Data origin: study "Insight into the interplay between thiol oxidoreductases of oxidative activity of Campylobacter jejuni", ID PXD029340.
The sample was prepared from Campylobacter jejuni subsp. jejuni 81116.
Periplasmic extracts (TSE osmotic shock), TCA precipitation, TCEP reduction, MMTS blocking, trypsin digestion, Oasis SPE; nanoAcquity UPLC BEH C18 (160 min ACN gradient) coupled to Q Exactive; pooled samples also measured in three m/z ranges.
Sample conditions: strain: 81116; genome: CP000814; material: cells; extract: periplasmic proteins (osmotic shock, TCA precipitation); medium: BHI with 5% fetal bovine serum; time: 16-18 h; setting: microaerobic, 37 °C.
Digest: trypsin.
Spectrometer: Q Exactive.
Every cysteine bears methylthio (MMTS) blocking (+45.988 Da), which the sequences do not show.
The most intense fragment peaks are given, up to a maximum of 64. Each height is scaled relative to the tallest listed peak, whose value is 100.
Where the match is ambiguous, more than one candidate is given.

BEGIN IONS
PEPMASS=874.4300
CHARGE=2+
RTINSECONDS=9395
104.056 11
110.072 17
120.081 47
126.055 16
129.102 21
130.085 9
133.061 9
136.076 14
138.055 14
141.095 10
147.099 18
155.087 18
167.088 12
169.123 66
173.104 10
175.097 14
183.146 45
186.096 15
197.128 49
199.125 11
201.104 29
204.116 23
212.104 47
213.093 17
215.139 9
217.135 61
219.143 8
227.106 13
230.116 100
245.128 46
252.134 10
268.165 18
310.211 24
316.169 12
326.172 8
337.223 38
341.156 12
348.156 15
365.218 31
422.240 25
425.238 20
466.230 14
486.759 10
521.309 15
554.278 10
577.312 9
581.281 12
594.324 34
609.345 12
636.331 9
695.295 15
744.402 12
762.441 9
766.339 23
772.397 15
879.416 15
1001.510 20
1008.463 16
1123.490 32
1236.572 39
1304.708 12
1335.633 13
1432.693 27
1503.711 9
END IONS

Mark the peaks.
120.081 is Imm-F, 129.102 is y1-H2O, 130.085 is y1-NH3, 217.135 is a2, 245.128 is b2, 268.165 is internal APV, 310.211 is internal PVI, 316.169 is b3, 425.238 is internal PVID, 466.230 is y4, 554.278 is internal PVIDE, 695.295 is y6, 766.339 is y7, 879.416 is y8, 1008.463 is y9, 1123.490 is y10, 1236.572 is y11, 1335.633 is y12, 1432.693 is y13, 1503.711 is y14

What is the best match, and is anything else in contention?
* MLAPVIDELANDFDGK [high]

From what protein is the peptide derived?
Thioredoxin (trxA, A0A610M288), residues 34 to 49.